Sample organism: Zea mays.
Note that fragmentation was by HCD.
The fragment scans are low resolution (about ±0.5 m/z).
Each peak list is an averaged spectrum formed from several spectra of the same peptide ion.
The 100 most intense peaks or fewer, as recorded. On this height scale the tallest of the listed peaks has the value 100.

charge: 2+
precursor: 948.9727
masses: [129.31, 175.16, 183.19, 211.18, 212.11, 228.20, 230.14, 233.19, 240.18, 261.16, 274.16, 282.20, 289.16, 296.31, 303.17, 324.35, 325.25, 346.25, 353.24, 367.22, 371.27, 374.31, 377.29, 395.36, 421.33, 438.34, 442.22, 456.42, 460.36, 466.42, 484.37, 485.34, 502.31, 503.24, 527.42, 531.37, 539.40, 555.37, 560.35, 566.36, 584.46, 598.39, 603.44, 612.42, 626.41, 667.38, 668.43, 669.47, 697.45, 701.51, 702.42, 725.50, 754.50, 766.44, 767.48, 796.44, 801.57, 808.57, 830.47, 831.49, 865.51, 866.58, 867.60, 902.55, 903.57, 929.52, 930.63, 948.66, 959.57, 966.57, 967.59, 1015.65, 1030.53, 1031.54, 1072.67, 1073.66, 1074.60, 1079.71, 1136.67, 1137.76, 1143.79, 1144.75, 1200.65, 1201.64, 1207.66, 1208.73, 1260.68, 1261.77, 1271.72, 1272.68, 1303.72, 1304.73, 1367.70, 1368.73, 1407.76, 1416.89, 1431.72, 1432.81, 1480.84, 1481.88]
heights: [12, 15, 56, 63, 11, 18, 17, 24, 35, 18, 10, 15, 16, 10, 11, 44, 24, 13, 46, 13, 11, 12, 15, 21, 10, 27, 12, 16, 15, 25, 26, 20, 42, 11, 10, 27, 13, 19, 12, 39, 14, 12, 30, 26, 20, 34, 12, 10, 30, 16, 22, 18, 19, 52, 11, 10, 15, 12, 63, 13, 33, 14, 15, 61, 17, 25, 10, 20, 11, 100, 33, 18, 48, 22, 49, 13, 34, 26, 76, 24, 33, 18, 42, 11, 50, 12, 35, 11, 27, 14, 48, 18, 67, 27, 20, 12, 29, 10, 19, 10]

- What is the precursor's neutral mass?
  That works out to 1895.931 Da: (m/z − 1.00728) × 2.

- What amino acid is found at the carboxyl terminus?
  R, that is, arginine.

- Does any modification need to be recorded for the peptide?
  Yes; carbamidomethylation on C6, oxidation on M15 and oxidation on M16.

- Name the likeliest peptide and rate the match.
  AAPLLC(cam)AGITVYTPM(ox)M(ox)R 99%

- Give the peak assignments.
  175.16 y1+, 240.18 b3+, 353.24 b4+, 438.34 a5+, 466.42 b5+, 566.36 y4+, 598.39 a6+, 626.41 b6+, 667.38 y5+, 668.43 y5+ isotope, 697.45 b7+, 754.50 b8+, 830.47 y6+, 831.49 y6+ isotope, 867.60 b9+, 929.52 y7+, 930.63 y7+ isotope, 1030.53 y8+, 1031.54 y8+ isotope, 1143.79 y9+, 1144.75 y9+ isotope, 1200.65 y10+, 1201.64 y10+ isotope, 1271.72 y11+, 1272.68 y11+ isotope, 1431.72 y12+, 1432.81 y12+ isotope

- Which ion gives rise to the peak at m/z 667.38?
  The peak at m/z 667.38 is the ion y5+, which here means the last 5 residues (TPMMR), charge 1+.

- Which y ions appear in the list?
  y1, y4, y5, y6, y7, y8, y9, y10, y11 and y12.